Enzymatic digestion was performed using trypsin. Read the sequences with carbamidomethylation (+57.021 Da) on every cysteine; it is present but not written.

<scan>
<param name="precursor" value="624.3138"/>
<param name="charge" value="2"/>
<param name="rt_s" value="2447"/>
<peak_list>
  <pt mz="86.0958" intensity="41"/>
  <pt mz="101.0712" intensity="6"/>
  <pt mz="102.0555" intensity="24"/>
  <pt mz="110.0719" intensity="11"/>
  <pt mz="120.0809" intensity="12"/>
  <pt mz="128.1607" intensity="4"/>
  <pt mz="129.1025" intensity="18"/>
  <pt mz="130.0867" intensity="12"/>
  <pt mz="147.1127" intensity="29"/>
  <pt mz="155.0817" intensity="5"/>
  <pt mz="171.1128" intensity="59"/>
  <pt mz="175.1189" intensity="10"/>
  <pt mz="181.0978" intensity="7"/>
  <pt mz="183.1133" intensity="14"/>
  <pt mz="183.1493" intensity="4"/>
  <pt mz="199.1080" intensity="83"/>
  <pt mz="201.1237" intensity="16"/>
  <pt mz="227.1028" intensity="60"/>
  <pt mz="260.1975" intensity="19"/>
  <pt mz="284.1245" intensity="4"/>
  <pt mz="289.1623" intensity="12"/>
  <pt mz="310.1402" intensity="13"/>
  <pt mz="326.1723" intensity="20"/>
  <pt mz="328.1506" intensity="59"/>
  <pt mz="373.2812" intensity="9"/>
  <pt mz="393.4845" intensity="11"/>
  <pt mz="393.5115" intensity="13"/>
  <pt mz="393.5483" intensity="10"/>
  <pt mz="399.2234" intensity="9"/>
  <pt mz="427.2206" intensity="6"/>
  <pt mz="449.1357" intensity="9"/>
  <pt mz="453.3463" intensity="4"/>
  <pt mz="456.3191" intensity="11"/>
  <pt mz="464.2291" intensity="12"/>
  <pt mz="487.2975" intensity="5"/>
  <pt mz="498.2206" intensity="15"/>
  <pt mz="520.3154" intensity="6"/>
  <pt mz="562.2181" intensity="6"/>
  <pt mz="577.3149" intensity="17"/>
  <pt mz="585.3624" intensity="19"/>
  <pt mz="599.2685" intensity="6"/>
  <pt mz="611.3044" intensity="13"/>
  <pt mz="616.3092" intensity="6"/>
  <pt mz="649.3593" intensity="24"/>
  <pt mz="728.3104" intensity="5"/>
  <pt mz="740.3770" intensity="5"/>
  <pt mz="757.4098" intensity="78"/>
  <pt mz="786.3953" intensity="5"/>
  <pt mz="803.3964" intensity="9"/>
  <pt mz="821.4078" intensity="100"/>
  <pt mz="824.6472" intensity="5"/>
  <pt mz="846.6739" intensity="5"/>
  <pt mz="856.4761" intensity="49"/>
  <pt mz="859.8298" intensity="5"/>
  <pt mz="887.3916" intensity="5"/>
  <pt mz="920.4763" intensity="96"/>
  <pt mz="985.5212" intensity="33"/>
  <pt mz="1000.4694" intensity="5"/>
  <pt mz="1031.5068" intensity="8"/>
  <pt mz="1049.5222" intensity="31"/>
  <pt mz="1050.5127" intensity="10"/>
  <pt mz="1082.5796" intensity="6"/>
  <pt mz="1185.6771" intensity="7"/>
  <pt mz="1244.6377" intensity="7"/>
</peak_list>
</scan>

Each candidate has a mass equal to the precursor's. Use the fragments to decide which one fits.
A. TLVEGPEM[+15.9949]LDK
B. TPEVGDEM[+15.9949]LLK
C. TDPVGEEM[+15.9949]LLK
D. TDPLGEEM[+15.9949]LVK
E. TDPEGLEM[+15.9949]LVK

B

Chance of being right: 99%
Peaks accounted for:
m/z 147.1127: y(1)
m/z 260.1975: y(2)
m/z 373.2812: y(3)
m/z 520.3154: y(4)
m/z 649.3593: y(5)
m/z 821.4078: y(7)
m/z 920.4763: y(8)
m/z 1049.5222: y(9)
m/z 199.1080: b(2)
m/z 328.1506: b(3)
m/z 427.2206: b(4)
m/z 599.2685: b(6)
m/z 728.3104: b(7)
m/z 129.1025: y(1)-H2O
m/z 130.0867: y(1)-NH3
m/z 456.3191: y(4)-CH4SO
m/z 585.3624: y(5)-CH4SO
m/z 757.4098: y(7)-CH4SO
m/z 803.3964: y(7)-H2O
m/z 856.4761: y(8)-CH4SO
m/z 985.5212: y(9)-CH4SO
m/z 1031.5068: y(9)-H2O
m/z 1082.5796: y(10)-CH4SO
m/z 181.0978: b(2)-H2O
m/z 310.1402: b(3)-H2O
m/z 171.1128: a(2)
m/z 399.2234: a(4)
m/z 227.1028: internal-PE
m/z 326.1723: internal-PEV
m/z 449.1357: internal-GDEM[+15.9949]
m/z 498.2206: internal-PEVGD
m/z 86.0958: Imm-L/I
m/z 102.0555: Imm-E